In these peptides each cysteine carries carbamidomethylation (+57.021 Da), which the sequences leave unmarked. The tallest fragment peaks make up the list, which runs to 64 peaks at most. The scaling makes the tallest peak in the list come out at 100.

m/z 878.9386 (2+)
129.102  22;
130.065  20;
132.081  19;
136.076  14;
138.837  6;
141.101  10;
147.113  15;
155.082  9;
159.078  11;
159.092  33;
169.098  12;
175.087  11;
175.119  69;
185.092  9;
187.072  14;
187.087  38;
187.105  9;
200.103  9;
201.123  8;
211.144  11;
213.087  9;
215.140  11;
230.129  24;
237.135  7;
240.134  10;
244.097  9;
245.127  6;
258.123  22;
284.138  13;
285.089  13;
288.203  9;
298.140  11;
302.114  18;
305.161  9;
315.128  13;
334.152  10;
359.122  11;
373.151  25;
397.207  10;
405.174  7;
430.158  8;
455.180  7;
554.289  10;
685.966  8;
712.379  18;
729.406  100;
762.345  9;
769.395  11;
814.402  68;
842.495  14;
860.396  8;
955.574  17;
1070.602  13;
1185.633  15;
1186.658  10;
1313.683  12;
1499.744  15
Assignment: AWDAQDDLIPWGTLR - 99%
PTMs: none | Chemical formula: C80H117N21O24 | Theoretical neutral mass: 1755.8580 Da | Cleavages seen: 10 of 14 | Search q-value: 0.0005 | Neutral mass: 1755.863 Da | Residues whose order the peaks leave open: A1-W2, P10-T13
Labelled peaks: 159.078 (GT internal), 159.092 (immonium W), 175.119 (y1), 187.072 (DA internal), 200.103 (AQ internal), 211.144 (IP internal), 215.140 (TL internal), 230.129 (a2), 258.123 (b2), 284.138 (PW internal), 288.203 (y2), 302.114 (WD internal), 315.128 (DAQ internal), 359.122 (QDD internal), 373.151 (b3), 430.158 (DAQD internal), 712.379 (y6-NH3), 729.406 (y6), 842.495 (y7), 955.574 (y8), 1070.602 (y9), 1185.633 (y10), 1313.683 (y11), 1499.744 (y13)

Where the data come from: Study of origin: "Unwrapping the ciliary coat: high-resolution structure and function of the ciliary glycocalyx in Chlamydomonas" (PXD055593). The sample was sourced from Chlamydomonas reinhardtii. Sample details: strain: M32; genotype: wild type; material: isolated cilia. Proteins were proteolysed with trypsin. Note that the data were acquired on Q Exactive HF with HCD fragmentation.